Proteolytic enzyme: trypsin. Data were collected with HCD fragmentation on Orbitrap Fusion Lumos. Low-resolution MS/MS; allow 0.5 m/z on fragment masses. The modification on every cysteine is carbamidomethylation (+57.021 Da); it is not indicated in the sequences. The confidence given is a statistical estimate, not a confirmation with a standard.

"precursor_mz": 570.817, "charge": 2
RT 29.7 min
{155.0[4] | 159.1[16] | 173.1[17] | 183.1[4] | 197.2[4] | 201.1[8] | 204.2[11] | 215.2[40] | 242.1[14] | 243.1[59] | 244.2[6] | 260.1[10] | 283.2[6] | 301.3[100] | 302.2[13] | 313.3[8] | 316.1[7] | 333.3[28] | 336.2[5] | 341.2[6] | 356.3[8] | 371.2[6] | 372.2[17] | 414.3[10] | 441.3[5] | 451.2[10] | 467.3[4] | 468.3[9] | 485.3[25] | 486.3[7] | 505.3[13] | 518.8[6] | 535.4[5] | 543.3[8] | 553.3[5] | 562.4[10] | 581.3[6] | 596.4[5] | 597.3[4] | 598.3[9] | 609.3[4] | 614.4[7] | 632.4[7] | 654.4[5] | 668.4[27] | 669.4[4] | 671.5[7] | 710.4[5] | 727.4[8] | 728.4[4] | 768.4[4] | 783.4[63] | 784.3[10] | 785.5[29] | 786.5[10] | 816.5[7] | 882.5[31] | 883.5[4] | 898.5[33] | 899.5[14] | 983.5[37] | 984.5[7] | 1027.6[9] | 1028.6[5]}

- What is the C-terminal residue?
  Lysine (K).

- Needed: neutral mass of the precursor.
  1139.619 Da, i.e. (m/z − 1.00728) × 2.

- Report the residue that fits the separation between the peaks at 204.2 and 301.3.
  The gap is 97.1, which matches proline (P), residue mass 97.1.

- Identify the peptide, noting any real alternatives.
  * LEINQEIPGK	high

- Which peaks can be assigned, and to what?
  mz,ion
204.2,y_2
215.2,a_2
243.1,b_2
283.2,y_3-H2O
301.3,y_3
356.3,b_3
414.3,y_4
543.3,y_5
581.3,b_5-NH3
598.3,b_5
654.4,y_6-NH3
671.5,y_6
710.4,b_6-NH3
727.4,b_6
728.4,b_6 iso1
768.4,y_7-NH3
785.5,y_7
786.5,y_7 iso1
898.5,y_8
899.5,y_8 iso1
1027.6,y_9
1028.6,y_9 iso1

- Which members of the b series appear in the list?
  b2, b3, b5 and b6.

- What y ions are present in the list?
  y2, y3, y4, y5, y6, y7, y8 and y9.

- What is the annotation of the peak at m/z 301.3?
  You are looking at y_3 at m/z 301.3, which corresponds to the last 3 residues (PGK), charge 1+.